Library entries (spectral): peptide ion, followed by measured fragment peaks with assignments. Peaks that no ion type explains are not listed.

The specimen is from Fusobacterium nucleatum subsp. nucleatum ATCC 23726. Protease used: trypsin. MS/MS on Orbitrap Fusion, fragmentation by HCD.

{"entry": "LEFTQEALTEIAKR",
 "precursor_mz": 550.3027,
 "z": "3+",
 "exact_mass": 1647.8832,
 "msms": [[175.119, 30, "y1"], [215.139, 100, "a2"], [243.135, 70, "b2"], [359.169, 37, "internal FTQ-H2O"], [374.251, 26, "y3"], [377.183, 13, "internal FTQ"], [430.193, 16, "internal TQEA"], [487.335, 27, "y4"], [570.824, 23, "y10-H2O^2"], [571.319, 32, "y10-NH3^2"], [579.830, 11, "y10^2"], [616.370, 36, "y5"], [630.353, 28, "y11^2"], [703.886, 25, "y12^2"], [717.429, 82, "y6"], [819.391, 14, "b7"], [830.513, 60, "y7"], [901.545, 72, "y8"], [1030.590, 70, "y9"]]}
Probability correct: 99%

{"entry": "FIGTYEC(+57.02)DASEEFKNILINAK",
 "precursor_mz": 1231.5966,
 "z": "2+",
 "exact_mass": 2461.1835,
 "msms": [[200.140, 11, "y2-H2O"], [218.151, 33, "y2"], [228.135, 22, "internal NI"], [233.166, 100, "a2"], [261.161, 48, "b2"], [265.120, 14, "internal TY"], [276.066, 7, "internal C(+57.02)D"], [293.115, 26, "internal YE"], [299.172, 8, "internal INA"], [315.167, 34, "y3-NH3"], [318.183, 21, "b3"], [332.194, 100, "y3"], [341.220, 23, "internal NIL"], [347.103, 14, "internal C(+57.02)DA"], [401.219, 27, "b4-H2O"], [419.232, 12, "b4"], [445.278, 60, "y4"], [453.144, 9, "internal YEC(+57.02)"], [519.254, 11, "internal EFKN"], [558.363, 53, "y5"], [564.271, 13, "b5-H2O"], [671.440, 15, "y6"], [693.313, 10, "b6-H2O"], [711.340, 9, "b6"], [785.484, 35, "y7"], [913.576, 22, "y8"], [1060.638, 23, "y9"], [1101.516, 10, "y19^2"], [1318.726, 12, "y11"], [1319.719, 12, "y11 isotope"], [1405.757, 26, "y12"], [1476.792, 20, "y13"], [1591.833, 12, "y14"], [1880.885, 8, "y16"]]}
Probability correct: 99%